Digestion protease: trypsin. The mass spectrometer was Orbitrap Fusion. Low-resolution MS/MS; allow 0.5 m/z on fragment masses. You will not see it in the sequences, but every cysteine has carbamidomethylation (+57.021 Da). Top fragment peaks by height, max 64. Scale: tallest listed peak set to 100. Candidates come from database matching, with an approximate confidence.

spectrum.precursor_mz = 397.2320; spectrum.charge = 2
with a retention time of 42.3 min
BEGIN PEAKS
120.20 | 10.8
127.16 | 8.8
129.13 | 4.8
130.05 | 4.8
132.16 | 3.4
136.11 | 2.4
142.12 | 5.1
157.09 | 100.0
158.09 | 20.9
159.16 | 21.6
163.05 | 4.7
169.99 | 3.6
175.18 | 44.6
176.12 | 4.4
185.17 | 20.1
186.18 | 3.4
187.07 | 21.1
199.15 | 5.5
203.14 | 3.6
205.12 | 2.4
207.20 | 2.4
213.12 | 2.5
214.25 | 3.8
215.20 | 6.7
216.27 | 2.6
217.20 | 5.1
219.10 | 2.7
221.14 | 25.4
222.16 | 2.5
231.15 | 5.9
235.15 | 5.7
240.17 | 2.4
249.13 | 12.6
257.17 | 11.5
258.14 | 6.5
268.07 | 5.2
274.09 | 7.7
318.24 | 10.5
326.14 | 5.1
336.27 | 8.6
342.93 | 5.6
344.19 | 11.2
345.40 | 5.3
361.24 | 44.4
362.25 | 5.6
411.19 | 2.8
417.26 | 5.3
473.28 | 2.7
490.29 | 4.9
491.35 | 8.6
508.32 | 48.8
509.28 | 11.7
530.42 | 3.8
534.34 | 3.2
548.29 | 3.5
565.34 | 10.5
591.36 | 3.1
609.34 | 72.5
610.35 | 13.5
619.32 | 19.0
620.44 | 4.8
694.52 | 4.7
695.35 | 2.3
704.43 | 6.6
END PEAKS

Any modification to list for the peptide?
Negative.

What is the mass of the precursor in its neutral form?
In daltons, 792.449, from (m/z − 1.00728) × 2.

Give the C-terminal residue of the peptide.
That is arginine (R).

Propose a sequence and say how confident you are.
ALTFSVR
P(correct): 0.99
Close rivals: none

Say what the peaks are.
175.18 (y_1), 361.24 (y_3), 508.32 (y_4), 609.34 (y_5), 185.17 (b_2), 619.32 (b_6), 257.17 (y_2-NH3), 344.19 (y_3-NH3), 490.29 (y_4-H2O), 491.35 (y_4-NH3), 704.43 (y_6-H2O), 157.09 (a_2 or y_1-H2O), 120.20 (imm. F), 362.25 (y_3 iso1), 509.28 (y_4 iso1), 610.35 (y_5 iso1), 620.44 (b_6 iso1)